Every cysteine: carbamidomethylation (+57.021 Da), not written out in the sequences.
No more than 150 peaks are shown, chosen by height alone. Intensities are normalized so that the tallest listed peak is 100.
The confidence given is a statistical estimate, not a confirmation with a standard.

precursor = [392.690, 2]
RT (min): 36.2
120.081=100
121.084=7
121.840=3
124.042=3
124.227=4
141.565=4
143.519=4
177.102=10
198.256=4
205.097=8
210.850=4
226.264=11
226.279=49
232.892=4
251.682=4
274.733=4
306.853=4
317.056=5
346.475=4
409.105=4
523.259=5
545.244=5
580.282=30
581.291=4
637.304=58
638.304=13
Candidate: FGGYQGR (confidence 0.95)
Explained intensity: 66% | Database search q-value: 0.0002 | Source protein: Uncharacterized protein (CHLRE_08g360050v5, A0A2K3DGE0) | Location: 616-622 | Organism: Chlamydomonas reinhardtii
Assignments: 120.081 immonium F | 121.084 immonium F isotope | 177.102 a2 | 205.097 b2 | 523.259 y4 | 580.282 y5 | 581.291 y5 isotope | 637.304 y6 | 638.304 y6 isotope

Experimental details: Species in the dataset: Synechocystis sp. PCC 6803 and Chlamydomonas reinhardtii. Recorded for this sample: extract: co-immunoprecipitation eluate, in-gel trypsin digest. Protease: trypsin. Acquired with HCD fragmentation.